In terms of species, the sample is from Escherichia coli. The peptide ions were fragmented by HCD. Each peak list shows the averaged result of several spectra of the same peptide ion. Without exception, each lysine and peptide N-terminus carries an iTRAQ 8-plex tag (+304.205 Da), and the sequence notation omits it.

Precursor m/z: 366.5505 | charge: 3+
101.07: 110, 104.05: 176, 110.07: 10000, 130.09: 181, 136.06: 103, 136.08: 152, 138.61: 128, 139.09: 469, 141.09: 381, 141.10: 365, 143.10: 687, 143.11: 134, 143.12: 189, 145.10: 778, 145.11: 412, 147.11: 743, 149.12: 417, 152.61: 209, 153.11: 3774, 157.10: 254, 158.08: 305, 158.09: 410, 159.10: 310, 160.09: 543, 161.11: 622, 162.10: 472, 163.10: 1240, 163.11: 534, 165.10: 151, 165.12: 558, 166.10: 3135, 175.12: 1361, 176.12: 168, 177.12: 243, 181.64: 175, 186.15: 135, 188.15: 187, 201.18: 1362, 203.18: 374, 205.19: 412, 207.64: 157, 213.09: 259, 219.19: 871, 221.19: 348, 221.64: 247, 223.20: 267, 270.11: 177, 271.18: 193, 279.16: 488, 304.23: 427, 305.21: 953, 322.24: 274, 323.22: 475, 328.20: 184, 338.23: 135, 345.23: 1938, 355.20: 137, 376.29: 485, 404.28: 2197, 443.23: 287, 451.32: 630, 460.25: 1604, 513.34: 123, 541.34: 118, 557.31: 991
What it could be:
* VHPN[+0.9840]GIR [very high, 99%]
Modifications: deamidation on N4; Theoretical neutral mass: 1096.6296 Da; Matched intensity: 47%; From protein: Small ribosomal subunit protein uS3 (rpsC, P0A7V3); Location: 5-11; Residues the ladder does not order: G5-I6
Fragment ions: 110.07 [imm. H]; 158.09 [y1-NH3]; 175.12 [y1]; 213.09 [int(PN[+0.9840])]; 270.11 [int(PN[+0.9840]G)]; 271.18 [b2++]; 279.16 [y5++]; 305.21 [whole tag]; 328.20 [y3-NH3]; 345.23 [y3]; 376.29 [a1]; 404.28 [b1]; 443.23 [y4-NH3]; 460.25 [y4]; 513.34 [a2]; 541.34 [b2]; 557.31 [y5]